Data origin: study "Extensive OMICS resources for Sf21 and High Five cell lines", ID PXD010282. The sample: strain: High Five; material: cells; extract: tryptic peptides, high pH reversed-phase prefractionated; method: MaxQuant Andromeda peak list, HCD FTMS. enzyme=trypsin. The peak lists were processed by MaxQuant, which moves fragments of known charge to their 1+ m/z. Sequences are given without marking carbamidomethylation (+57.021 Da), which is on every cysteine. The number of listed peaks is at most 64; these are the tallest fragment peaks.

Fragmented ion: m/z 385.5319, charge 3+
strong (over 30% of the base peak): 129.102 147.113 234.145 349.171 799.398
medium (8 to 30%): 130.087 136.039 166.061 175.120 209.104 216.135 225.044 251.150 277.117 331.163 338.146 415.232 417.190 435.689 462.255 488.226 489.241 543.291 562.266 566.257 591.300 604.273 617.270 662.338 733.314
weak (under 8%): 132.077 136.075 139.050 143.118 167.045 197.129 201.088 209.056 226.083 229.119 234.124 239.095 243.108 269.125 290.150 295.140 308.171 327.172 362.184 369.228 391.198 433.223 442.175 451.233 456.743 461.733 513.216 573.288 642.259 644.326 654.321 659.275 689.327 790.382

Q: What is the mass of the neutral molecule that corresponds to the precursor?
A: Computed: 1153.574 Da. Method: (m/z − 1.00728) × 3.

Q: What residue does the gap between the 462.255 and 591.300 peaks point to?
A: The observed gap, 129.045, agrees with the residue mass of glutamate (E), 129.043.

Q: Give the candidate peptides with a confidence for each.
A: NQIHAEIDSK
How sure: 99%
Runners-up: -

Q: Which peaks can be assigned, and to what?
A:
129.102  y(1)-H2O
130.087  y(1)-NH3
147.113  y(1)
201.088  int. AE
209.104  int. HA
216.135  y(2)-H2O
226.083  b(2)-NH3
229.119  int. ID
234.145  y(2)
243.108  b(2)
251.150  int. IH
331.163  y(3)-H2O
338.146  int. HAE
349.171  y(3)
391.198  y(7)-H2O++
451.233  int. IHAE
456.743  y(8)++
462.255  y(4)
573.288  y(5)-H2O
591.300  y(5)
644.326  y(6)-H2O
662.338  y(6)
799.398  y(7)